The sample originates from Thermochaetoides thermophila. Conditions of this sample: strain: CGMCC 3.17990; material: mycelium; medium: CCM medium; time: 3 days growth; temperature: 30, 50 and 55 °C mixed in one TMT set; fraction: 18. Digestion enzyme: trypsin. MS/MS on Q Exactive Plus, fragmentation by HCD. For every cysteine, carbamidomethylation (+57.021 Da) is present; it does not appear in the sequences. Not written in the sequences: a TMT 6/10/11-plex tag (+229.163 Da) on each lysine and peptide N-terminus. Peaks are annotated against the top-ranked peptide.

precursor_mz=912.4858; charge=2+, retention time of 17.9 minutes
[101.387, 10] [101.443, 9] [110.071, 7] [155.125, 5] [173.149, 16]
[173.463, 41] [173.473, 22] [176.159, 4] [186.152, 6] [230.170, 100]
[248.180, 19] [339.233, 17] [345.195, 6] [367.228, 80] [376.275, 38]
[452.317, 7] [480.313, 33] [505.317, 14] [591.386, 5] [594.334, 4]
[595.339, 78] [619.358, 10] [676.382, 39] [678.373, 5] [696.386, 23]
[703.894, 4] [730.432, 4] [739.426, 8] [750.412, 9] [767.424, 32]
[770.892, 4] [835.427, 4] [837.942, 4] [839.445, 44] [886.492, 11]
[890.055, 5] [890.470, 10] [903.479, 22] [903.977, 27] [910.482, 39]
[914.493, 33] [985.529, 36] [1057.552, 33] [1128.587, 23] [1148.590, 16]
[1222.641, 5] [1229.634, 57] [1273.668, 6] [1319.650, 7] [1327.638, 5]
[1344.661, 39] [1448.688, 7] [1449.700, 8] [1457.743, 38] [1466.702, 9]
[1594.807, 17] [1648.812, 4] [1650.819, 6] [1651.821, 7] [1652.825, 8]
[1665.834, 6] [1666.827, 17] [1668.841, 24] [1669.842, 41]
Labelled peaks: 376.275 = y1 +K; 505.317 = y2 +E; 619.358 = y3 +N; 676.382 = y4 +G; 839.445 = y5 +Y; 910.482 = y6 +A; 1057.552 = y7 +F; 1128.587 = y8 +A; 1229.634 = y9 +T; 1344.661 = y10 +D; 1457.743 = y11 +I; 367.228 = b1 +H; 480.313 = b2 +I; 595.339 = b3 +D; 696.386 = b4 +T; 767.424 = b5 +A; 914.493 = b6 +F; 985.529 = b7 +A; 1148.590 = b8 +Y; 1319.650 = b10 +GN; 1448.688 = b11 +E; 1327.638 = y10-17; 678.373 = b4-18; 339.233 = a1; 452.317 = a2; 739.426 = a5; 886.492 = a6; 903.479 = p-18^2+; 903.977 = p-17^2+; 110.071 = Imm-H; 230.170 = intact tag; 1449.700 = b11 isotope
Shortlist: {"HIDTAFAYGNEK": "almost certain, 99%"}
Mods: only the fixed ones
Chemical formula: C77[13C]8H128N18[15N]2O24
Theoretical neutral mass: 1822.9619 Da
Precursor error: -2.7 ppm
Explained intensity: 73%
Backbone bonds with an ion: 11 of 11
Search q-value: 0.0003
Protein: Reductase-like protein (CTHT_0035900, G0S725)
Residues: 48-59
Species: Chaetomium thermophilum
Precursor neutral mass: 1822.957 Da
Residues the ladder does not order: none